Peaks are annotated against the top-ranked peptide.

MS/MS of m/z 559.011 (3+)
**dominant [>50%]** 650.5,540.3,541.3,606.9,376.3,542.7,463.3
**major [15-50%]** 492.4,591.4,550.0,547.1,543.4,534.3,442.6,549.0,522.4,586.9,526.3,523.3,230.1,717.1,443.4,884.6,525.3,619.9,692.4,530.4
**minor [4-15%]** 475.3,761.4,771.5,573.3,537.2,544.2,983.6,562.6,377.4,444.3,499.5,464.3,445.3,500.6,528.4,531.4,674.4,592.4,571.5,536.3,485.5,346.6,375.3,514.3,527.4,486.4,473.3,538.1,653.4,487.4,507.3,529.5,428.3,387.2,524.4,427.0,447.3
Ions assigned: y(1) +K[TMT6plex] (376.3), y(2) +S (463.3), y(3) +A (534.3), y(4) +G (591.4), y(5) +T (692.4), b(4) (771.5), b(5) +L (884.6), b(5)++ (442.6), b(6) +V (983.6), b(6)++ (492.4), b(7)++ +T (542.7), b(8)++ +G (571.5), b(9)++ +A (606.9), b(10)++ +S (650.5), y(4)-H2O (573.3), y(1) iso1 (377.4), y(2) iso1 (464.3), y(4) iso1 (592.4)
Plausible peptides:
* [TMT6plex]-ELLWLVTGASK[TMT6plex] - 0.99
Modified residues: a TMT 6/10/11-plex tag on the N-terminus and a TMT 6/10/11-plex tag on K11
Elemental formula: C73[13C]8H133N15[15N]2O20
Theoretical neutral mass: 1674.0122 Da
Cleavages seen: 7 of 10
Precursor neutral mass: 1674.011 Da

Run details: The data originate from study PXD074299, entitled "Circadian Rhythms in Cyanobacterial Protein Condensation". The biological material was derived from Synechococcus elongatus PCC 7942 = FACHB-805. Sample conditions: strain: PCC 7942; time: dusk; extract: insoluble pellet fraction. enzyme=trypsin. Instrument used: Orbitrap Fusion Lumos. Fragmentation used: CID. Expect fragment mass errors of up to 0.5 m/z.